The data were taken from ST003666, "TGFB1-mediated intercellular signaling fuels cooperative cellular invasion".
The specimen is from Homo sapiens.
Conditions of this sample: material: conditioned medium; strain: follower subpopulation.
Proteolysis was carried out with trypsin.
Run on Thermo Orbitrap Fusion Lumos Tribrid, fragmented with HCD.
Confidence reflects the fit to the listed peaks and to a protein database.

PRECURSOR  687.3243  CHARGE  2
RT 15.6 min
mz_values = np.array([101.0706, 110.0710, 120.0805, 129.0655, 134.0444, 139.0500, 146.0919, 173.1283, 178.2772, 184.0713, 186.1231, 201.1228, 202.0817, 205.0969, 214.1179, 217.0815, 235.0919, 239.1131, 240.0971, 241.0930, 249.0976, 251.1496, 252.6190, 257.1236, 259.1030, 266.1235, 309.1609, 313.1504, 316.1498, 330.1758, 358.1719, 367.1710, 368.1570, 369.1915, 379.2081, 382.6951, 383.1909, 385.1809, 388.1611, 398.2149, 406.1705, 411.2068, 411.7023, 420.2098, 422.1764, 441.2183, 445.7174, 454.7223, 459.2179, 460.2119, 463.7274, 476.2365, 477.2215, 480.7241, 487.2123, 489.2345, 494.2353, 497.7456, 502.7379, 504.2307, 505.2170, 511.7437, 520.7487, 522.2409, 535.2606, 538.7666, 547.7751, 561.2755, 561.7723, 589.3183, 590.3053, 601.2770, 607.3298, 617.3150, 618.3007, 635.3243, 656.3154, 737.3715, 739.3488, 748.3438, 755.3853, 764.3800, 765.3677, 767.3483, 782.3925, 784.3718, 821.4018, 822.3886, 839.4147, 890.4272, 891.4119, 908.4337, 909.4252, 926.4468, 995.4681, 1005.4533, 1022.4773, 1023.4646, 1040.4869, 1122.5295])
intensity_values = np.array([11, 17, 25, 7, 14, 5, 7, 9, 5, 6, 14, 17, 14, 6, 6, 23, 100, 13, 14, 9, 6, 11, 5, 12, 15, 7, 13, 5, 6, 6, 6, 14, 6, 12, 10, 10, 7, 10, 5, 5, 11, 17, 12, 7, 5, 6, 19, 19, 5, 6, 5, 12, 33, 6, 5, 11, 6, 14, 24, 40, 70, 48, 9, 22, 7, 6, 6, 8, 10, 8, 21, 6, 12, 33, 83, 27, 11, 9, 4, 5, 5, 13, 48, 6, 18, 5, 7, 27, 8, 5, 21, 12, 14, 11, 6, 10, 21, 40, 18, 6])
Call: QQQHLFGSNVTD (firm, 99%)
Mods: none
Calculated mass: 1372.6371 Da
Share of listed intensity explained: 74%
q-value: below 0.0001
Protein match: Serotransferrin (TF, P02787)
Observed mass: 1372.634 Da
Cleavage: one end was not made by the enzyme
Peak annotations: 101.0706: a(1), 110.0710: H immonium, 120.0805: F immonium, 134.0444: y(1), 173.1283: int(VT-CO), 184.0713: int(SN-H2O), 186.1231: int(NV-CO), 201.1228: int(VT), 202.0817: int(SN), 205.0969: int(FG), 214.1179: int(NV), 217.0815: y(2)-H2O, 235.0919: y(2), 239.1131: b(2)-H2O, 240.0971: b(2)-NH3, 241.0930: int(GSN-H2O), 251.1496: int(HL), 257.1236: b(2), 259.1030: int(GSN), 266.1235: int(QH), 316.1498: y(3)-H2O, 358.1719: int(GSNV), 367.1710: b(3)-H2O, 368.1570: b(3)-NH3, 379.2081: int(QHL), 382.6951: b(6)-H2O++, 383.1909: b(6)-NH3++, 385.1809: b(3), 398.2149: int(HLF), 406.1705: int(FGSN), 411.2068: b(7)-H2O++, 420.2098: b(7)++, 454.7223: b(8)-H2O++, 463.7274: b(8)++, 504.2307: b(4)-H2O, 505.2170: b(4)-NH3, 511.7437: b(9)-H2O++, 520.7487: b(9)++, 522.2409: b(4), 561.2755: b(10)-H2O++, 561.7723: b(10)-NH3++, 607.3298: a(5), 617.3150: b(5)-H2O, 618.3007: b(5)-NH3, 635.3243: b(5), 764.3800: b(6)-H2O, 765.3677: b(6)-NH3, 782.3925: b(6), 821.4018: b(7)-H2O, 822.3886: b(7)-NH3, 839.4147: b(7), 908.4337: b(8)-H2O, 909.4252: b(8)-NH3, 926.4468: b(8), 1022.4773: b(9)-H2O, 1023.4646: b(9)-NH3, 1040.4869: b(9), 1122.5295: b(10)-NH3